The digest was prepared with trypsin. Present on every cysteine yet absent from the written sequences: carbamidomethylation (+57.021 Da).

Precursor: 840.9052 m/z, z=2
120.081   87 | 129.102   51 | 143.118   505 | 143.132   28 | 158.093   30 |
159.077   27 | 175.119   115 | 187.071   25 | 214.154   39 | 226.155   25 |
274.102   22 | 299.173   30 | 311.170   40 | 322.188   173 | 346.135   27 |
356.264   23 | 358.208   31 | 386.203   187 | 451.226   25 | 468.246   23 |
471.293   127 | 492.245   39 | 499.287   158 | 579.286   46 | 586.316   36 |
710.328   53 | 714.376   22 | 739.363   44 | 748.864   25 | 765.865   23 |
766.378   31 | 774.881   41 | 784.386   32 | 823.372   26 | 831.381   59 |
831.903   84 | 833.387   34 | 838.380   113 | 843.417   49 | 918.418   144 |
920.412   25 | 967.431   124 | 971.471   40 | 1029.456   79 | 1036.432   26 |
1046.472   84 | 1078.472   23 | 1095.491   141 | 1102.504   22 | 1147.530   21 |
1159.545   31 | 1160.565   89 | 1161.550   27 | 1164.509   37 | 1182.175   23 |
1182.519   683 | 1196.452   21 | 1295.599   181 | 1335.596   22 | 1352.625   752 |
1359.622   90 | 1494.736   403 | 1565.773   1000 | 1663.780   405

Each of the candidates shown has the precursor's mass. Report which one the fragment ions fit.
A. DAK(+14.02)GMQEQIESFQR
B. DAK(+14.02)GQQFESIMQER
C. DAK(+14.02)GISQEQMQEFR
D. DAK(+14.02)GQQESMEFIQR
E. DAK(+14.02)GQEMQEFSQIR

Answer: C, DAK(+14.02)GISQEQMQEFR. b and y ions matched in the spectrum: 7 for A, 8 for B, 22 for C, 7 for D and 7 for E.

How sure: 90%
Explained peaks: y1 (175.119); y2 (322.188); y3 (451.226); y4 (579.286); y5 (710.328); y6 (838.380); y7 (967.431); y8 (1095.491); y9 (1182.519); y10 (1295.599); y11 (1352.625); y12 (1494.736); y13 (1565.773); b2 (187.071); b4 (386.203); b5 (499.287); b6 (586.316); b7 (714.376); b8 (843.417); b9 (971.471); b10 (1102.504); b12 (1359.622); y1-17 (158.093); y8-17 (1078.472); y9-18 (1164.509); y11-17 (1335.596); y12-17^2 (739.363); y13-17^2 (774.881); b3-18 (311.170); a2 (159.077); a4 (358.208); a5 (471.293); precursor-18^2 (831.903); internal-AK(+14.02) (214.154); F immonium (120.081)